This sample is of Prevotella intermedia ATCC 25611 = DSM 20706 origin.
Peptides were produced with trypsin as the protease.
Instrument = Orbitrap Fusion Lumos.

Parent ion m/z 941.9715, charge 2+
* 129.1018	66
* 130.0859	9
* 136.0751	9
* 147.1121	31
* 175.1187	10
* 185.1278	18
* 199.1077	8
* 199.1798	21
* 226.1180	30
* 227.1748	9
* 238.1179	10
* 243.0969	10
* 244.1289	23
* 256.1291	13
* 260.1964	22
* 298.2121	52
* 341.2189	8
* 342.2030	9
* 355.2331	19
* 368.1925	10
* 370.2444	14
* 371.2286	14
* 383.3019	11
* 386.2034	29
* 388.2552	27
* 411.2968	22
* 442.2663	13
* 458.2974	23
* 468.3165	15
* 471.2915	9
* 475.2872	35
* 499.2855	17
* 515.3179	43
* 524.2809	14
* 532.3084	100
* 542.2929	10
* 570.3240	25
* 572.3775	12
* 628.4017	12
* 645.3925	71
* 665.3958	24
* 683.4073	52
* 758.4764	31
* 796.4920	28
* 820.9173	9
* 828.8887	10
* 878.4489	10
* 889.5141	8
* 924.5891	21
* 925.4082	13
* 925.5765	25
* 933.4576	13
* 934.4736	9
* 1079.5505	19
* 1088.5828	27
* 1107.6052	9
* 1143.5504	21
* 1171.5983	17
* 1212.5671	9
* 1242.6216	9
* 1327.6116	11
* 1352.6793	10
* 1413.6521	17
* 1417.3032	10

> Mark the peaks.
y1 147.1121 | y2 260.1964 | y4 458.2974 | y5 515.3179 | y6 628.4017 | y9 889.5141 | y11 1212.5671 | y13 1413.6521 | y15²⁺ 828.8887 | b2 227.1748 | b3 342.2030 | y1-H2O 129.1018 | y1-NH3 130.0859 | a2 199.1798 | precursor-NH3²⁺ 933.4576

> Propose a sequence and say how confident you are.
LLDKSNC[Carbamidomethyl]M[Dioxidation]GGFIGPTIK
Posterior probability: 90%

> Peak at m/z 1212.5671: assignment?
m/z 1212.5671 is assigned as y11, that is, the last 11 residues (CMGGFIGPTIK), charge 1+.

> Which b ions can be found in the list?
b2 and b3.

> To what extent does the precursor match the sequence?
theoretical_mz=941.9737; error=-2.3 ppm.

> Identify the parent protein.
Uncharacterized protein (CTM62_04450, A0A2D3M3Q3), residues 44 to 60.